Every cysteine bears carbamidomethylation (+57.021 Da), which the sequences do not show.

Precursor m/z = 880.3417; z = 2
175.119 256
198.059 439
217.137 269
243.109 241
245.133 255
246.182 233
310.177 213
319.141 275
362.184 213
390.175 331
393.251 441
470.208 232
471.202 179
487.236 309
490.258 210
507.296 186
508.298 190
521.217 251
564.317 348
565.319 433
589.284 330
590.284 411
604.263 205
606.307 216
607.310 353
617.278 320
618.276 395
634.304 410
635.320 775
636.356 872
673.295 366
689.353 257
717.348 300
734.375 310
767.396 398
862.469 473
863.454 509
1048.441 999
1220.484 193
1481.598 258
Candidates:
1) M[+15.9949]MGGFGDPYDGYYDR [45%]
2) MM[+15.9949]GGFGDPYDGYYDR [45%]
Annotation under the best match: 175.119 -> y(1), 673.295 -> y(5), 1048.441 -> y(8), 1220.484 -> y(10), 1481.598 -> y(13)

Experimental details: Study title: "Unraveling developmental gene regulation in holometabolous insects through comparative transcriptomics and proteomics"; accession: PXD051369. This sample is of Bombyx mori origin. Experimental condition: material: whole animal; time: pupa, day 3 post-pupation; stage: pupa. Protease: trypsin. Which instrument and fragmentation? Orbitrap Exploris 480 and HCD.